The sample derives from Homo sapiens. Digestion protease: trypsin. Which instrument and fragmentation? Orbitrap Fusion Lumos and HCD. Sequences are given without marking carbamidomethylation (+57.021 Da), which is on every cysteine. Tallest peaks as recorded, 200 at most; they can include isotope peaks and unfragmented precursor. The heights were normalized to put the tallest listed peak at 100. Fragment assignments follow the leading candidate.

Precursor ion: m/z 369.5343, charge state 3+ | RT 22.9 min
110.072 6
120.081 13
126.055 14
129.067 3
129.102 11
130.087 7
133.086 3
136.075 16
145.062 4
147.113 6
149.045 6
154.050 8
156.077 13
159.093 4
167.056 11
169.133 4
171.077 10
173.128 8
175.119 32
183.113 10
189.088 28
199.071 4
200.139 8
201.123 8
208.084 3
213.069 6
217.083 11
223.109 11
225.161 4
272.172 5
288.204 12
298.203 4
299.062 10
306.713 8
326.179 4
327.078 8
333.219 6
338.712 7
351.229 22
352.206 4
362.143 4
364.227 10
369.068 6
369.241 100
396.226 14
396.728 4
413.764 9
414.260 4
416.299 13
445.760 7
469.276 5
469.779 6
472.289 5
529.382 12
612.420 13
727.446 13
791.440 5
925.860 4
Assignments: {"175.119": "y1 +R", "288.204": "y2 +I", "416.299": "y3 +K", "529.382": "y4 +L", "338.712": "y5^2 +M(ox)", "791.440": "y6 +D", "396.226": "y6^2", "445.760": "y7^2 +V", "217.083": "b2 +SE", "200.139": "y3-NH3^2", "612.420": "y5-CH4SO", "306.713": "y5-CH4SO^2", "727.446": "y6-CH4SO", "364.227": "y6-CH4SO^2", "413.764": "y7-CH4SO^2", "199.071": "b2-H2O", "189.088": "a2", "396.728": "y6^2 iso1"}
Best candidate: SEVDM(ox)LKIR (0.99)
PTMs: oxidation on M5 | Chemical formula: C46H83N13O16S | Calculated monoisotopic mass: 1105.5801 Da | Intensity explained: 35% | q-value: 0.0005 | Neutral mass: 1105.581 Da | Order not fixed by the main ion series: S1-E2